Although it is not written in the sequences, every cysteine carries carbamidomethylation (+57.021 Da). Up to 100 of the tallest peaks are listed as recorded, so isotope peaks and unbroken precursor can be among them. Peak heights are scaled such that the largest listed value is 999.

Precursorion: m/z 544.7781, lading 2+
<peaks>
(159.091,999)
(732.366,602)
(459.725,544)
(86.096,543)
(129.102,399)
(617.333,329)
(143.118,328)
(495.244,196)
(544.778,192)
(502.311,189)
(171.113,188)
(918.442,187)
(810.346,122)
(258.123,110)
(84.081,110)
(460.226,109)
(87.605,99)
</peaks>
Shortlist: {"VAWN[+0.9840]DKQAR": 0.99}
Modifications: deamidation on N4
Chemical formula: C47H73N15O15
Theoretical neutral mass: 1087.5411 Da
Source protein: Propionyl-CoA carboxylase alpha chain, mitochondrial (pcca-1, Q19842)
Residues: 217-225
Protein's organism: Caenorhabditis elegans
Order taken from the database: K6-R9
Labelled peaks: 84.08 = Imm-K-NH3, 143.12 = a2, 159.09 = Imm-W, 171.11 = b2, 258.12 = AW internal, 459.73 = y7^2, 460.23 = y7^2 13C, 495.24 = y8^2, 502.31 = y4, 544.78 = p^2, 617.33 = y5, 732.37 = y6, 918.44 = y7

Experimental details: The sample was obtained from Caenorhabditis elegans. The sample: material: whole animals, neuronal proteins labelled by TurboID; genotype: pkc-1(nj3) loss of function; pan-neuronal TurboID; time: young adult; extract: streptavidin-enriched proteins, total peptides. Protease used: trypsin. Tandem mass spectra were obtained on Q Exactive HF by means of HCD fragmentation.